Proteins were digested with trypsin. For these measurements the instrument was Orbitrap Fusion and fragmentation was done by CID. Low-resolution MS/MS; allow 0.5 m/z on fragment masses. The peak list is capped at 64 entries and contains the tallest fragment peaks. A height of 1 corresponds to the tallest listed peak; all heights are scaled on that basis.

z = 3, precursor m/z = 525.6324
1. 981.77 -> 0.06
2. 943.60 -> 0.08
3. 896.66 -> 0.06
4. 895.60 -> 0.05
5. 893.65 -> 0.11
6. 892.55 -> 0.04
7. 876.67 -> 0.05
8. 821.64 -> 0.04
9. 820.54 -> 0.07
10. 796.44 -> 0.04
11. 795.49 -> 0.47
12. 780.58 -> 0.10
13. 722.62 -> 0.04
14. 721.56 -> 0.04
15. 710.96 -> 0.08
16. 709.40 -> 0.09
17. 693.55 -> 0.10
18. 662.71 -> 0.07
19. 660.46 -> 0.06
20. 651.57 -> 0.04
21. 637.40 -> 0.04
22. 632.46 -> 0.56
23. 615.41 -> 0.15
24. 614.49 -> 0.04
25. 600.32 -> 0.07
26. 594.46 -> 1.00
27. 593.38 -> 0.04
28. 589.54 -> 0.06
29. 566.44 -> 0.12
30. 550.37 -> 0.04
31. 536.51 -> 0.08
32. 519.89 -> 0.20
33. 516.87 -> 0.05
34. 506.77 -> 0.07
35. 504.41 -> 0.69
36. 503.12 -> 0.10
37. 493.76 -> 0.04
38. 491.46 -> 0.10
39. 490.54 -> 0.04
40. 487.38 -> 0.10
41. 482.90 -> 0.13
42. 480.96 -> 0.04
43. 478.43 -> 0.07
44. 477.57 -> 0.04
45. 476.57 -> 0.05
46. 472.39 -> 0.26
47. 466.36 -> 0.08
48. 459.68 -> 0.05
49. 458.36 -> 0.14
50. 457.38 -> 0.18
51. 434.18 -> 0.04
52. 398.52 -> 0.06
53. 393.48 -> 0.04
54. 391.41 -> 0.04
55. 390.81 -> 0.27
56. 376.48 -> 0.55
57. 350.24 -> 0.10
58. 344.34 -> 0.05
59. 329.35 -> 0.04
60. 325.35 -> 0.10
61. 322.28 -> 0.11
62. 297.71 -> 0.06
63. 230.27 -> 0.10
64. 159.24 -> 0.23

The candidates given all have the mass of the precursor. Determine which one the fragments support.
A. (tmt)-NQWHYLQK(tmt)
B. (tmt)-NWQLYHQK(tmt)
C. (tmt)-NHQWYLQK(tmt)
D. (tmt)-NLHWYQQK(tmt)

Answer D: (tmt)-NLHWYQQK(tmt). b and y ions that find a matching peak: 11 for A, 6 for B, 10 for C and 17 for D.

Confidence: 0.99
Peak labels:
159.24,Imm-W
297.71,b3^2
344.34,b1
376.48,y1
390.81,b4^2
398.52,y4^2
457.38,b2
472.39,b5^2
487.38,y2-17
491.46,y5^2
504.41,y2
519.89,precursor-18^3
536.51,b6^2
566.44,a3
594.46,b3
614.49,y3-18
615.41,y3-17
632.46,y3
780.58,b4
795.49,y4
796.44,y4 13C
943.60,b5